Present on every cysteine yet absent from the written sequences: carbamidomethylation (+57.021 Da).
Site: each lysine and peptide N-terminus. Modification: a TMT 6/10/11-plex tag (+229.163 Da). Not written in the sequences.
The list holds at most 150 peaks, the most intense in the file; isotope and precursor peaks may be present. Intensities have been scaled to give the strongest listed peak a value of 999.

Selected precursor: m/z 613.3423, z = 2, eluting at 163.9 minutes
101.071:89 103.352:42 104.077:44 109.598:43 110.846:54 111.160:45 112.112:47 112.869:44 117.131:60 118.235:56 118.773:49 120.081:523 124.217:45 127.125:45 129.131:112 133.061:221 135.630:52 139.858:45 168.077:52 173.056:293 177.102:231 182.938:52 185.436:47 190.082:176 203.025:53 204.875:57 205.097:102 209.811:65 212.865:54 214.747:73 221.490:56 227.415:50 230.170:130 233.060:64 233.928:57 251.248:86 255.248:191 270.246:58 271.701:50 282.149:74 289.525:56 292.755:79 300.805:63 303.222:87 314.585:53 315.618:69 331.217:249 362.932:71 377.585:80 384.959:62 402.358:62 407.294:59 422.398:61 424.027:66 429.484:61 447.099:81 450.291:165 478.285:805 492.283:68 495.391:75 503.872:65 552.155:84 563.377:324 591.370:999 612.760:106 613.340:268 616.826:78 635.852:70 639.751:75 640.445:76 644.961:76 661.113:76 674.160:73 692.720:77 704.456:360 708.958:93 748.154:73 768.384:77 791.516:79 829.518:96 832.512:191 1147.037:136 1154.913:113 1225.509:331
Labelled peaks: y1 = 133.061; y2 = 190.082; b1 = 331.217; b2 = 478.285; b3 = 591.370; b4 = 704.456; b5 = 832.512; y2-NH3 = 173.056; a1 = 303.222; a2 = 450.291; a3 = 563.377; prec 2+ = 613.340; internal GF-CO = 177.102; internal GF = 205.097; Imm-Q = 101.071; Imm-F = 120.081; whole tag = 230.170; reporter = 127.125; reporter = 129.131
Possible peptides:
1. TFIIQGFGN: 0.99
Molecular formula: C55[13C]4H89N12[15N]O15; Theoretical neutral mass: 1224.6706 Da; Error: -0.4 ppm; Explained intensity: 53%; Bonds covered: 7 of 8; Protein match: Glutamate dehydrogenase (A0A3Q2DEG7); Protein's organism: Cyprinodon variegatus; Observed mass: 1224.670 Da

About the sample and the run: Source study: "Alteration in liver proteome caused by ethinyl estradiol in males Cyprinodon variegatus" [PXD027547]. Sample from Cyprinodon variegatus. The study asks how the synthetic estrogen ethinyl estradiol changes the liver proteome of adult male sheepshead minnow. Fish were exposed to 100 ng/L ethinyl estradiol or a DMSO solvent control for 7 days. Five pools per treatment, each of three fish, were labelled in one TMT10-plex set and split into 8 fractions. Sample conditions: run type: fraction series; material: liver; sex: male; TMT mix: 5 ethinyl estradiol 100 ng/L pools and 5 solvent control (DMSO) pools; time: 7 days exposure. Proteins were digested with trypsin. Instrument for these spectra: LTQ Orbitrap Elite.